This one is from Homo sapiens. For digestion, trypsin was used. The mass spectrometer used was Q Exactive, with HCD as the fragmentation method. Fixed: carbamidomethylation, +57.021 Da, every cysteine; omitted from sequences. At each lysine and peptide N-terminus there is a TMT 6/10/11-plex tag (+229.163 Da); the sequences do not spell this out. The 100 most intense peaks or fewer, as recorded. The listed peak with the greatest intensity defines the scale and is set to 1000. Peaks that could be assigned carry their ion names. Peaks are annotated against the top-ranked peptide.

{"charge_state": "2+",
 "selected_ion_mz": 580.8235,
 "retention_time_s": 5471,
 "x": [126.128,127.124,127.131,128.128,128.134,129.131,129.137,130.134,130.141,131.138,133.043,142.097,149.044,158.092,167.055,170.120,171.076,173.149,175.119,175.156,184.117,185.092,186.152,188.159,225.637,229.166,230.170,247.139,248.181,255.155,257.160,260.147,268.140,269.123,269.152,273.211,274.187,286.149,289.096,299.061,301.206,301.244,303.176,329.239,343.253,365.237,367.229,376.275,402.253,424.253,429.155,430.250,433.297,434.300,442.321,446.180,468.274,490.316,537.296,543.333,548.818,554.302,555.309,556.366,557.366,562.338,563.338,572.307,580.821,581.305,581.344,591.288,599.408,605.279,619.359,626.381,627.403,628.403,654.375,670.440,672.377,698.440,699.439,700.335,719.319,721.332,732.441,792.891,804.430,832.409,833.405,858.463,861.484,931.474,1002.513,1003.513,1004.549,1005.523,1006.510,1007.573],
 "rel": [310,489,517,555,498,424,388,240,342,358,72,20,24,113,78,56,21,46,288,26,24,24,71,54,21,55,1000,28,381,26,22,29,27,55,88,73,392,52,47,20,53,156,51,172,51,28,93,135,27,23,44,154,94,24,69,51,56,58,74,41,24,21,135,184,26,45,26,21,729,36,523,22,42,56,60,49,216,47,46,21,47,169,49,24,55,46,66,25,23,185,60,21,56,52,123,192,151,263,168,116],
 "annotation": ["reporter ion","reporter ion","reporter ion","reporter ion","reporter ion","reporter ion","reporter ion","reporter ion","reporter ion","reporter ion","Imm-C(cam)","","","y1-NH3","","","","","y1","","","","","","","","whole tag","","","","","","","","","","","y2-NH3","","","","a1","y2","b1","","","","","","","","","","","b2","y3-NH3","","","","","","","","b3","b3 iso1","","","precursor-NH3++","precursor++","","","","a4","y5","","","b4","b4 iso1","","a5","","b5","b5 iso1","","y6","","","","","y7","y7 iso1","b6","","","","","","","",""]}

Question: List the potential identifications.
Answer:
1. VLNAACQR - very strong, 99%

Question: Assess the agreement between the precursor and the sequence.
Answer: Calculation gives m/z 580.8240, hence an error of -0.9 ppm.

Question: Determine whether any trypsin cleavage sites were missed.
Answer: Zero missed sites.